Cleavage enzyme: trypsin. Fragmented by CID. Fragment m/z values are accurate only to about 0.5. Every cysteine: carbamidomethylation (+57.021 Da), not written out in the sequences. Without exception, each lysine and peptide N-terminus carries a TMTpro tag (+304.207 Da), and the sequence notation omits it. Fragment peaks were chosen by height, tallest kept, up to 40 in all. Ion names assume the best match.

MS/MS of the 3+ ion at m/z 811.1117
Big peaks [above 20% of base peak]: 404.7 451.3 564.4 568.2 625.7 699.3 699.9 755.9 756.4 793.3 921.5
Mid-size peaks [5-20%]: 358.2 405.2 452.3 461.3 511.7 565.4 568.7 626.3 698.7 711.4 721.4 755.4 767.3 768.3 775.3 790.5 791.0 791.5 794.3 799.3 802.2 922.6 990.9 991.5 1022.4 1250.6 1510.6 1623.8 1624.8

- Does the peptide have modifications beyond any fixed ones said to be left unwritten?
  The answer is no.

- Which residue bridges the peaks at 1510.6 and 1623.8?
  The residue matching the gap of 113.2 is leucine or isoleucine (L/I), residue mass 113.1.

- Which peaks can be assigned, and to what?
  y1 at 451.3 | y2 at 564.4 | y3 at 711.4 | y4^2 at 404.7 | y5 at 921.5 | y5^2 at 461.3 | b6 at 1022.4 | b6^2 at 511.7 | b7^2 at 568.2 | b8 at 1250.6 | b8^2 at 625.7 | b9^2 at 699.3 | b10 at 1510.6 | b10^2 at 755.9 | b11 at 1623.8 | b14^2 at 990.9 | y4-H2O at 790.5 | y1 13C at 452.3 | y2 13C at 565.4 | y5 13C at 922.6 | b11 13C at 1624.8

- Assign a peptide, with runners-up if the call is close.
  EENSEEIDFILPFLK
Confidence in the match: near certain

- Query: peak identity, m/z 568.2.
  That peak, m/z 568.2, is b7^2: the first 7 residues (EENSEEI), charge 2+.

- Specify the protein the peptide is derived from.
  Peroxisomal ATPase PEX1 (PEX1, O43933), residues 538 to 552.

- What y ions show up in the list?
  y1, y2, y3, y4 and y5.

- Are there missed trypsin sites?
  No missed cleavages.